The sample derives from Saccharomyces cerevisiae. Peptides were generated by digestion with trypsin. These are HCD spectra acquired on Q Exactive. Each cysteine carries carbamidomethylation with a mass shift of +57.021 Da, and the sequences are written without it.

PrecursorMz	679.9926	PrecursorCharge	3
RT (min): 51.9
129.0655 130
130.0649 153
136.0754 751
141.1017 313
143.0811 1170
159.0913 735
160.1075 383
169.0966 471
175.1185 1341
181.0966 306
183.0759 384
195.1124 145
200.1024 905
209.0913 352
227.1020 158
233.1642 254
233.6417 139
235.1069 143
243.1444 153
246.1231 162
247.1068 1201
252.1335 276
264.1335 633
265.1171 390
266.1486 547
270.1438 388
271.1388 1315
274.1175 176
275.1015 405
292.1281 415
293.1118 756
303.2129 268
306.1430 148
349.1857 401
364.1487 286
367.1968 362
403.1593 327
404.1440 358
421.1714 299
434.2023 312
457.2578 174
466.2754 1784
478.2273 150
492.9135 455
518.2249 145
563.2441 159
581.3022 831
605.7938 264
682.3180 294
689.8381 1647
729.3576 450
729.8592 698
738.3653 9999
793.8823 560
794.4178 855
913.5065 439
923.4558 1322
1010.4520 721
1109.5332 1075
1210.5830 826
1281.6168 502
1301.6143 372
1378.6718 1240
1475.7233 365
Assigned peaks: 136.0754 Y immonium | 141.1017 int. PA-CO | 143.0811 b2 | 159.0913 W immonium | 169.0966 int. PA | 175.1185 y1 | 195.1124 int. PP | 200.1024 int. AQ | 209.0913 int. EP-H2O | 227.1020 int. EP | 233.6417 y3++ | 243.1444 a3 | 252.1335 int. PAT-H2O | 264.1335 int. QY-CO | 265.1171 int. YE-CO | 266.1486 int. PPA | 270.1438 int. PAT | 271.1388 b3 | 275.1015 int. YE-H2O | 292.1281 int. QY | 293.1118 int. YE | 303.2129 y2 | 367.1968 int. PPAT | 403.1593 int. QYE-H2O | 421.1714 int. QYE | 434.2023 b4 | 466.2754 y3 | 518.2249 int. QYEP | 563.2441 b5 | 581.3022 y4 | 605.7938 y9++ | 682.3180 int. PPATWE | 689.8381 y11++ | 729.3576 y12-H2O++ | 729.8592 y12-NH3++ | 738.3653 y12++ | 793.8823 y13-H2O++ | 794.4178 y6 | 923.4558 y7 | 1109.5332 y8 | 1210.5830 y9 | 1281.6168 y10 | 1378.6718 y11 | 1475.7233 y12
Peptide call: AAQYEPPATWENVDYKR
Match probability: 0.99
Other candidates: none close
Mods: none | Calculated mass: 2036.9592 Da | Cleavages seen: 14 of 16 | Protein match: Dolichyl-diphosphooligosaccharide--protein glycosyltransferase subunit 1 (OST1, P41543) | Location: 22-38 | Measured neutral mass: 2036.956 Da | Specificity: one end was not made by the enzyme | Stretches of unproven order: N12-V13